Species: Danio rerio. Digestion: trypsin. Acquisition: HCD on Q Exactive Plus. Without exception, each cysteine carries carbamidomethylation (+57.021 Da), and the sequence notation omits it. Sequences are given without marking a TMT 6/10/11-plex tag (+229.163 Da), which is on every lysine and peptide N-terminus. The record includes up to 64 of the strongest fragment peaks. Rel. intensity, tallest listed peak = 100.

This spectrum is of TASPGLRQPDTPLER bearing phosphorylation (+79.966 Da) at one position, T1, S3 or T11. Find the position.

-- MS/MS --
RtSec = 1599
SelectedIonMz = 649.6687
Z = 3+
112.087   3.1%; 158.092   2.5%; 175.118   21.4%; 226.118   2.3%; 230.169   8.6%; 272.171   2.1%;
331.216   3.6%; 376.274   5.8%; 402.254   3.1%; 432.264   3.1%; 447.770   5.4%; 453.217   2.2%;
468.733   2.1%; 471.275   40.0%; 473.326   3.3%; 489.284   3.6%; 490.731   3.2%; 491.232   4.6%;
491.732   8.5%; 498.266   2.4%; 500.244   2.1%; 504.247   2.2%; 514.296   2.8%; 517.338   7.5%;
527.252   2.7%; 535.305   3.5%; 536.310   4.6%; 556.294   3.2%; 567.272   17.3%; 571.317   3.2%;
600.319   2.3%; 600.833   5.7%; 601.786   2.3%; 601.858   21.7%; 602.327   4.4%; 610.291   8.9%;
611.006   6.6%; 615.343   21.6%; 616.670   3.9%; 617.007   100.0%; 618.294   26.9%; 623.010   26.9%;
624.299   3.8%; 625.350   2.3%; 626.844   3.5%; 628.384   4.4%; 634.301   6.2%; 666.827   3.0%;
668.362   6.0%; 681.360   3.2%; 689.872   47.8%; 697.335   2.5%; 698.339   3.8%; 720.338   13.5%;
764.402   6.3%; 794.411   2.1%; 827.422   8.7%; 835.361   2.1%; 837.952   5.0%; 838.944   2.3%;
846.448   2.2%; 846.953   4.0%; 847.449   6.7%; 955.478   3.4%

The modification is placed on S3, which gives TAS[Phospho]PGLRQPDTPLER. The ions b1+ at 331.216 and b2+ at 402.254 fit S3 and not T1. Checked against y5+ at 615.343, y12++ at 689.872 and y7+ at 827.422: S3 fits, no fit for T11.

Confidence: 0.99
Ions assigned: p-H3PO4+++ at 617.007, y12++ at 689.872, b3-H3PO4+ at 471.275, y5+ at 615.343, y1+ at 175.118, y7+ at 827.422, whole tag at 230.169, b11-H3PO4++ at 668.362, b7-H3PO4++ at 447.770, b14-H3PO4++ at 837.952, b1+ at 331.216, y8+ at 955.478, y12-NH3++ at 681.360, y9++ at 556.294, b2+ at 402.254, imm. R-NH3 at 112.087, b10++ at 666.827, y4+ at 514.296, y1-NH3+ at 158.092, b5-H3PO4+ at 625.350, QP internal at 226.118